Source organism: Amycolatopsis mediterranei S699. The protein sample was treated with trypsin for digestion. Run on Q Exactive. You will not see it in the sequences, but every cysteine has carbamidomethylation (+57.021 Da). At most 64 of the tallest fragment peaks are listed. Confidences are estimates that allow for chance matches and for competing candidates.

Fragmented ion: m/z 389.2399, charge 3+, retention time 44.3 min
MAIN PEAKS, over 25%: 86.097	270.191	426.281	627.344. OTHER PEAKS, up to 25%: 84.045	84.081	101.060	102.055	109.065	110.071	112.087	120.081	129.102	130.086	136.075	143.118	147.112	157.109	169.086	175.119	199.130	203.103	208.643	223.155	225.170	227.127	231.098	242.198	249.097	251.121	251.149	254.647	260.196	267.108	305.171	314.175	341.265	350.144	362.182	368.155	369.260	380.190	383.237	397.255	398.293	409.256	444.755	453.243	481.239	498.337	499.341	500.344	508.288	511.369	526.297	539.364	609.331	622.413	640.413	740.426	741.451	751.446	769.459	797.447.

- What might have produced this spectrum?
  {"RIVGLTEHLK": 0.99}

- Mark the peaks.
  84.05: Imm-E-H2O, 84.08: Imm-K-NH3, 86.10: Imm-L/I, 102.06: Imm-E, 110.07: Imm-H, 112.09: Imm-R-NH3, 129.10: y1-H2O, 130.09: y1-NH3, 147.11: y1, 199.13: y3^2, 203.10: internal-TE-CO, 223.16: internal-HL-CO, 231.10: internal-TE, 242.20: a2, 249.10: internal-EH-H2O, 251.15: internal-HL, 254.65: y4-H2O^2, 260.20: y2, 267.11: internal-EH, 270.19: b2, 305.17: y5-H2O^2, 314.18: y5^2, 341.27: a3, 350.14: internal-TEH-H2O, 362.18: internal-EHL-H2O, 368.16: internal-TEH, 369.26: b3, 380.19: internal-EHL, 383.24: prec-H2O^3, 397.26: y3, 409.26: b4-NH3, 426.28: b4, 444.76: b8-H2O^2, 481.24: internal-LTEH, 508.29: y4-H2O, 511.37: a5, 526.30: y4, 539.36: b5, 609.33: y5-H2O, 627.34: y5, 640.41: b6, 740.43: y6, 751.45: b7-H2O, 769.46: b7, 797.45: y7

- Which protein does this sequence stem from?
  Small ribosomal subunit protein uS15 (rpsO, A0A9R0UBK1), residues 35 to 44.

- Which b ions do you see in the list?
  b2, b3, b4, b5, b6 and b7.

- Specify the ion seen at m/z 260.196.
  mz=260.196; ion=y2; description=the last 2 residues (LK), charge 1+

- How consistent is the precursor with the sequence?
  The expected m/z is 389.2399, making the error 0.0 ppm.